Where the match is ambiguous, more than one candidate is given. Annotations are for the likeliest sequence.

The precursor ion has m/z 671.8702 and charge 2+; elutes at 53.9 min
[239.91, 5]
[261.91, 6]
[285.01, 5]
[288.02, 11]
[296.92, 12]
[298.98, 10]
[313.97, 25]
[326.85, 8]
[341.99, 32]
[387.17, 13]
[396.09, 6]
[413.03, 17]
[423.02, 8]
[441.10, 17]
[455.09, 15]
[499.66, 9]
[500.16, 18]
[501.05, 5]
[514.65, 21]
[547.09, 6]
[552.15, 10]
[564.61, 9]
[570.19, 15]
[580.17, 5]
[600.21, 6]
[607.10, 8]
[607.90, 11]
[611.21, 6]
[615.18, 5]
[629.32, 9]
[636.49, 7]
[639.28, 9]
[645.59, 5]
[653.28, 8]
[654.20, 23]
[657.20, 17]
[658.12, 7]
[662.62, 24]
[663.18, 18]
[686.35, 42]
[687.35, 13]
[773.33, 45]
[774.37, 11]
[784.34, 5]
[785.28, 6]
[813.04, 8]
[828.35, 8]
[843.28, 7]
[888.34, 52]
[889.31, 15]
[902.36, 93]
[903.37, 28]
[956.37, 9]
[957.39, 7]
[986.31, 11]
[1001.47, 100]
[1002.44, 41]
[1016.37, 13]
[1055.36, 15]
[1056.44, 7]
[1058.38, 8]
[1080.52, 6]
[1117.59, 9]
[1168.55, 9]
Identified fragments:
y2 +IR: 288.02
y3 +V: 387.17
y4 +L: 500.16
y5 +E: 629.32
y6 +G: 686.35
y7 +S: 773.33
y8 +E: 902.36
y9 +V: 1001.47
y12(2+) +GGV: 607.90
b5: 341.99
b6 +V: 441.10
b7 +E: 570.19
b8 +S: 657.20
b10 +GE: 843.28
b11 +L: 956.37
b12 +V: 1055.36
b13 +I: 1168.55
y5-H2O: 611.21
b6-H2O: 423.02
b7-H2O: 552.15
b8-H2O: 639.28
a5: 313.97
prec-H2O(2+): 662.62
y4 M+1: 501.05
b8 M+1: 658.12
y6 M+1: 687.35
y7 M+1: 774.37
y8 M+1: 903.37
b11 M+1: 957.39
y9 M+1: 1002.44
b12 M+1: 1056.44
ID: GAGGVVESGELVIR [99%]
Calculated monoisotopic mass: 1341.7252 Da
Precursor error: +0.5 ppm
Explained intensity: 65%
Bonds covered: 10 of 13
Measured neutral mass: 1341.726 Da

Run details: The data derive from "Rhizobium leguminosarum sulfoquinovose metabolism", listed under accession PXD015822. Sample source (organism): Rhizobium cf. leguminosarum. Protease: trypsin. Measured on LTQ Orbitrap Elite (CID). Low-resolution MS/MS; allow 0.5 m/z on fragment masses.